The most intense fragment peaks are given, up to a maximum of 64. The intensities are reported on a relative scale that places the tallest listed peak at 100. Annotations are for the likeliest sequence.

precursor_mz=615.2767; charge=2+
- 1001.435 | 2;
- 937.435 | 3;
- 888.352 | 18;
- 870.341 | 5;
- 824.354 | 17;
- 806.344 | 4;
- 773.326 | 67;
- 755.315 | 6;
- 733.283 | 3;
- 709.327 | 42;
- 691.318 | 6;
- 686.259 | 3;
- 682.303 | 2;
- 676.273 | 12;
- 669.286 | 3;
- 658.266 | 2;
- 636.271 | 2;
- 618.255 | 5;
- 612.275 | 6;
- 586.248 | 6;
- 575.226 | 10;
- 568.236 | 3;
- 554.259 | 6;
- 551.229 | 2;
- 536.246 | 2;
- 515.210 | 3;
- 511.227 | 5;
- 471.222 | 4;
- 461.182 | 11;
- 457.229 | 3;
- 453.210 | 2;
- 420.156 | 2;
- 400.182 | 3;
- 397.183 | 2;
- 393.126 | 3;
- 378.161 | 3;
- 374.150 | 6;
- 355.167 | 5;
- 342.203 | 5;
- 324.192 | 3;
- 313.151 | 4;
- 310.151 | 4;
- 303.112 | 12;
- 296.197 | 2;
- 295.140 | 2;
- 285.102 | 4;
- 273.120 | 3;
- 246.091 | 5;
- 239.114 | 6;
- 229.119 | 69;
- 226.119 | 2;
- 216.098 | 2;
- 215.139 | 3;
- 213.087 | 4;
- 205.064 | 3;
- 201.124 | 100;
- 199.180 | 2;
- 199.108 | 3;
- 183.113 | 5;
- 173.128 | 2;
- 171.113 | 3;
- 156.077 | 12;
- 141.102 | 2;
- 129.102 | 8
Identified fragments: 156.077 y1 | 171.113 internal PT-28 | 199.108 internal PT | 201.124 a2 | 213.087 internal DP | 216.098 internal TN | 229.119 b2 | 239.114 y2-64 | 273.120 internal NSA | 285.102 y2-18 | 295.140 internal PTN-18 | 303.112 y2 | 310.151 y3-64 | 313.151 internal PTN | 324.192 b3-18 | 342.203 b3 | 374.150 y3 | 378.161 y7-18(2+) | 397.183 y4-64 | 400.182 internal PTNS | 420.156 internal NSAM(ox) | 457.229 b4 | 461.182 y4 | 471.222 internal PTNSA | 511.227 y5-64 | 575.226 y5 | 612.275 y6-64 | 618.255 internal PTNSAM(ox) | 658.266 y6-18 | 676.273 y6 | 709.327 y7-64 | 755.315 y7-18 | 773.326 y7 | 824.354 y8-64 | 870.341 y8-18 | 888.352 y8 | 937.435 y9-64 | 1001.435 y9
Candidate: DLIDPTNSAM(ox)H
Certainty: 99%
Precursor error: -0.5 ppm | Intensity explained: 84% | Backbone bonds with an ion: 9 of 10 | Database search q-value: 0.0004 | Protein: Gut esterase 1 (ges-1, Q04457) | Precursor neutral mass: 1228.539 Da | Termini: one end was not made by the enzyme | Order not shown by the fragments: D1-L2

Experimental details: The sample was prepared from Caenorhabditis elegans. Digestion was done with chymotrypsin.